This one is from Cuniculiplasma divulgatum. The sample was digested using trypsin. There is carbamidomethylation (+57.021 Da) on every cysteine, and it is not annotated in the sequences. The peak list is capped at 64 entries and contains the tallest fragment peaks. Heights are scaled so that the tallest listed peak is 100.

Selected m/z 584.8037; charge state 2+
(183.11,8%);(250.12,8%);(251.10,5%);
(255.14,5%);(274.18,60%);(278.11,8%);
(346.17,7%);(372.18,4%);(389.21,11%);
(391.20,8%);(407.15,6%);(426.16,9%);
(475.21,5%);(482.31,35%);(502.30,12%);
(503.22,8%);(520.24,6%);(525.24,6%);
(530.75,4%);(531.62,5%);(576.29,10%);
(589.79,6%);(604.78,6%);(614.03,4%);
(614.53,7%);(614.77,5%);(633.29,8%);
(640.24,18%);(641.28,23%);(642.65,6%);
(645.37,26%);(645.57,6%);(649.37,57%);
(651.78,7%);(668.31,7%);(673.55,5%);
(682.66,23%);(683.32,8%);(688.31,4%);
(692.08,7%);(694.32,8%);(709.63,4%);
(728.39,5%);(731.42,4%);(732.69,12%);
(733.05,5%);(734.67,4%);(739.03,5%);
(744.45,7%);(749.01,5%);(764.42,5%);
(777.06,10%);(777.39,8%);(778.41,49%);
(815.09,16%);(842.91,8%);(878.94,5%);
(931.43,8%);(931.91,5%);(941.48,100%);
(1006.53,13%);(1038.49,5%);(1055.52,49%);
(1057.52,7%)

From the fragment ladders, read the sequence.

The precursor at m/z 584.8037 with charge 2+ has a neutral mass of 1167.593 Da.

Here is the y series, read from the C-terminus and starting from water plus a proton (19.018):
y2 274.18: +255.16 = maybe R + V; order not shown
y3 389.21: +115.03 = D
y4 502.30: +113.09 = L/I
y5 649.37: +147.07 = F
y6 778.41: +129.04 = E
y7 941.48: +163.07 = Y
y8 1055.52: +114.04 = N
Delta (MH+ - last y): 113.08 = L/I

b series, reading in from the N-terminus, initial value a proton (1.007):
b? 391.20: +390.19 = a stretch of undetermined residues
b? 520.24: +129.04 = E

Sequence with mass gaps: LNYEFLD[gap 255.16]. L = Leu or Ile.

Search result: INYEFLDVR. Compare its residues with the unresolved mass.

The gap of 255.16 is VR, calculated 255.170.
Its calculated mass is 1167.592 Da, and the precursor gives 1167.593.

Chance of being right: 99%
Interpreted peaks:
941.48  y7
274.18  y2
649.37  y5
778.41  y6
1055.52  y8
502.30  y4
389.21  y3
576.29  precursor-NH3²⁺
278.11  internal NY
503.22  b4-NH3
391.20  b3
250.12  internal NY-CO
520.24  b4
1038.49  y8-NH3
372.18  y3-NH3